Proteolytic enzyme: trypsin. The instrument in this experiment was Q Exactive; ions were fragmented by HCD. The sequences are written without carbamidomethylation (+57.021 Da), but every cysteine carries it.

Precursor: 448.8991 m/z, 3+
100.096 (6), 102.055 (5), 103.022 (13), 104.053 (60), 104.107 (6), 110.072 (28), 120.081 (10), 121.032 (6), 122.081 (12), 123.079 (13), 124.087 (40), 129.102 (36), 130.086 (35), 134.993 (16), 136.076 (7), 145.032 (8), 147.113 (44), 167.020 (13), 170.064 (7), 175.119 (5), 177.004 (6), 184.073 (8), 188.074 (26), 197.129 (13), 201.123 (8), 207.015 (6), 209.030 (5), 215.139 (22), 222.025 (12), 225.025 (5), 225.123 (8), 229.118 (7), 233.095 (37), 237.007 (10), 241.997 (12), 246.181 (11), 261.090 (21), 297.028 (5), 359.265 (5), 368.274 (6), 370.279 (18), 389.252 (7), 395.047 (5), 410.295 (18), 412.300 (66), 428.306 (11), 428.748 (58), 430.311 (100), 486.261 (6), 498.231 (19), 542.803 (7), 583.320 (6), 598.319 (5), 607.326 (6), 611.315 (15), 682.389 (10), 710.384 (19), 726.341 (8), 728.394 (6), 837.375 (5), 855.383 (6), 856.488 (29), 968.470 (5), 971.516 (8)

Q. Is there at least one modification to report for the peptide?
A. No, nothing to report.

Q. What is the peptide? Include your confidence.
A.
  MEIDPERDIVK [99%]

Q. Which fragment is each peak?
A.
- imm. M, 104.053
- y7^2+, 428.748
- y1, 147.113
- a2, 233.095
- y1-H2O, 129.102
- y1-NH3, 130.086
- y7, 856.488
- b2, 261.090
- internal-PERDIV, 710.384
- internal-DPER, 498.231
- internal-PERDI, 611.315
- y2, 246.181
- y8, 971.516
- y9^2+, 542.803
- y10^2+, 607.326
- y8^2+, 486.261
- imm. E, 102.055
- y10-H2O^2+, 598.319
- y3, 359.265

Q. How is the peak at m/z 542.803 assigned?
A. m/z 542.803 is y9^2+: the last 9 residues (IDPERDIVK), charge 2+.

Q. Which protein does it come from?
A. Receptor protein-tyrosine kinase (A0A1I8GUD0), residues 1154 to 1164; the same sequence is also encoded elsewhere (other genes: 3).

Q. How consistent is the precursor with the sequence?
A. By calculation the m/z is 448.8991, which means an error of 0.0 ppm.

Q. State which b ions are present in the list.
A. b2.